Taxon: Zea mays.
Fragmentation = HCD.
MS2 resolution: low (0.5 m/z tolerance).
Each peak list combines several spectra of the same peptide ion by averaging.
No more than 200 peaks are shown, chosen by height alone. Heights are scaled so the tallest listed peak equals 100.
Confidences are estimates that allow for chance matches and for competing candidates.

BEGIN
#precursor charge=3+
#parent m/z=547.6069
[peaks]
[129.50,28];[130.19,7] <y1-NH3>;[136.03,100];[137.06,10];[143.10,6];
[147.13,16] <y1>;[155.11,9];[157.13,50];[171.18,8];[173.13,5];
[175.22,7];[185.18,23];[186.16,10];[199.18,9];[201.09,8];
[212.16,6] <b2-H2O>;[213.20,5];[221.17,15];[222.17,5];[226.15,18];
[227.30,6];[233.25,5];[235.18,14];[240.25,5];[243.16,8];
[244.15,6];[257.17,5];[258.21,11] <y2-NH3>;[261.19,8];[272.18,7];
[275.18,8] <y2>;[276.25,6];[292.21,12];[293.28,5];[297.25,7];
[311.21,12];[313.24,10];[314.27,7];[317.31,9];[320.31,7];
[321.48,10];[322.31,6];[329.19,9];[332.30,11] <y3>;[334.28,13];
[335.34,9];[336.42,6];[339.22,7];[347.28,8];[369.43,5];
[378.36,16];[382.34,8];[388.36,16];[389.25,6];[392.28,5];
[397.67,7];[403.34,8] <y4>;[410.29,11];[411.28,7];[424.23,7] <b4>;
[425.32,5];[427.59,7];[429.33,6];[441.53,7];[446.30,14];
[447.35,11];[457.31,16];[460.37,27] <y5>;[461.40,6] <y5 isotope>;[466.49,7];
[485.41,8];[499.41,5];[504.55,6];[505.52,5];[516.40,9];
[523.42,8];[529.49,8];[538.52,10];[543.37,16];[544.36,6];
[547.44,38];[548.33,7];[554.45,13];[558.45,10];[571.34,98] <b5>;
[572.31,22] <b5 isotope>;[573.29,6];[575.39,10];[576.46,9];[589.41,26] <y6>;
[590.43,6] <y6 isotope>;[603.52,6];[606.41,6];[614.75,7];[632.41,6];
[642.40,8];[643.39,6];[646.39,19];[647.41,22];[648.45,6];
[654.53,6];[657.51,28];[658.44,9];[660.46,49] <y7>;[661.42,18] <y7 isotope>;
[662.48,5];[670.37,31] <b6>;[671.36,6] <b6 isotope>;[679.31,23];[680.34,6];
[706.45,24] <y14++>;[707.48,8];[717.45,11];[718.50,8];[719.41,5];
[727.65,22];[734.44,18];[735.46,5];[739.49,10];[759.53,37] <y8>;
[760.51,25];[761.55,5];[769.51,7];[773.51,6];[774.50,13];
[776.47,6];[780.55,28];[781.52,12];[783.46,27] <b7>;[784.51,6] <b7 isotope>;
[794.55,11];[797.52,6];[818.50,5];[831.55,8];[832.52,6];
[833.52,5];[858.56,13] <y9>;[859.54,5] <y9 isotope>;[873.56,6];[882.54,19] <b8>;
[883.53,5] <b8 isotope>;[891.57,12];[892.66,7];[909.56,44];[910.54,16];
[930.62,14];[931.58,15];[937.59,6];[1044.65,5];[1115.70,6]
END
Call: DNGHM(ox)VIVVAEGAGQK
Reliability: 0.99
Formula: C68H113N21O24S | Theoretical neutral mass: 1639.7988 Da | Backbone bonds with an ion: 13 of 15